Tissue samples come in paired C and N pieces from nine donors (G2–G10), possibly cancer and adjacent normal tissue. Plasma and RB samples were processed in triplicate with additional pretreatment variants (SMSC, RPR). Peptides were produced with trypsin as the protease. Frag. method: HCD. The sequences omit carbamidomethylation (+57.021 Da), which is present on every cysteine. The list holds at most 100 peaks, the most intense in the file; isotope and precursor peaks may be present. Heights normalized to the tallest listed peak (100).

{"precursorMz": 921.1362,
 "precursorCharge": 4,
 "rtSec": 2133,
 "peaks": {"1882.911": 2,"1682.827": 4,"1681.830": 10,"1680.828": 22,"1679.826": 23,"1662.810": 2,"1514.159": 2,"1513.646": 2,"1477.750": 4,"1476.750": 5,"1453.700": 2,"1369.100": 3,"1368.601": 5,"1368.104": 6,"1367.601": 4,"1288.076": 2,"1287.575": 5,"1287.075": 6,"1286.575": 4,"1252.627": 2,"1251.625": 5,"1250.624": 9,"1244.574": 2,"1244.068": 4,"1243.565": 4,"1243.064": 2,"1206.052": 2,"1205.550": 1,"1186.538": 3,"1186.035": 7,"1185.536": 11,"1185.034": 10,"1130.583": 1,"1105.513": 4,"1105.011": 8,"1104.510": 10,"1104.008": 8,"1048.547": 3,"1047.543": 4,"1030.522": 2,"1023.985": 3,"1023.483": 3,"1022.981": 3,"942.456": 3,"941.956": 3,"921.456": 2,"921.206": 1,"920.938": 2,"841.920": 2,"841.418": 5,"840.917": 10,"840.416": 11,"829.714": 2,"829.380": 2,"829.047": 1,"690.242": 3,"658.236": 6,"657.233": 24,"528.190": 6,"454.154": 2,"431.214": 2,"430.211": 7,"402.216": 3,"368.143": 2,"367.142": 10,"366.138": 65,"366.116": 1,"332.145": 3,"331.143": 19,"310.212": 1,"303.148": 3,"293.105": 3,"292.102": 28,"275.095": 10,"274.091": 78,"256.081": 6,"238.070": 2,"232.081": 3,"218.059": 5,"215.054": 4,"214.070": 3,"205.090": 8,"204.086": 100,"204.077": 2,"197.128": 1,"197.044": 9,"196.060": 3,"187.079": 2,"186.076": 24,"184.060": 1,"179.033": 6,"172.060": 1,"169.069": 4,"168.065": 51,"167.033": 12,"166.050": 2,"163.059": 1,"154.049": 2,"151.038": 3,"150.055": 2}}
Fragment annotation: y9 1047.543 | b2 218.059 | b3 331.143 | b4 430.211 | y9-NH3 1030.522 | a3 303.148 | a4 402.216 | oxonium HexNAc-2H2O 168.065 | oxonium HexNAc-H2O 186.076 | oxonium HexNAc 204.086 | oxonium NeuAc-H2O 274.091 | oxonium NeuAc 292.102 | oxonium HexHexNAc 366.138 | oxonium Hex2HexNAc 528.190 | oxonium HexHexNAcNeuAc 657.233 | Y1++ 840.416 | Y2++ 941.956 | Y3++ 1022.981 | Y4++ 1104.008 | Y5++ 1185.034 | Y0 1476.750 | Y1 1679.826 | Y2 1882.911 | int. VP 197.128 | int. LVP 310.212 | oxonium HexNAc-2H2O isotope 169.069 | oxonium HexNAc-H2O isotope 187.079 | oxonium HexNAc isotope 205.090 | oxonium NeuAc-H2O isotope 275.095 | oxonium NeuAc isotope 293.105 | b3 isotope 332.145 | oxonium HexHexNAc isotope 367.142 | oxonium HexHexNAc 2nd isotope 368.143 | b4 isotope 431.214 | oxonium HexHexNAcNeuAc isotope 658.236 | Y1++ isotope 840.917 | Y1++ 2nd isotope 841.418 | Y1++ 3rd isotope 841.920 | Y2++ isotope 942.456 | Y3++ isotope 1023.483 | Y3++ 2nd isotope 1023.985 | y9 isotope 1048.547 | Y4++ isotope 1104.510 | Y4++ 2nd isotope 1105.011 | Y4++ 3rd isotope 1105.513 | Y5++ isotope 1185.536 | Y5++ 2nd isotope 1186.035 | Y5++ 3rd isotope 1186.538 | Y0 isotope 1477.750 | Y1 isotope 1680.828 | Y1 2nd isotope 1681.830 | Y1 3rd isotope 1682.827
Interpretation: CGLVPVLAENYN(+2204.77)K
Match probability: 0.90
Competing matches: none in contention
Chemical formula: C149H241N23O81S
Precursor error: -0.3 ppm
Cleavages seen: 3 of 12
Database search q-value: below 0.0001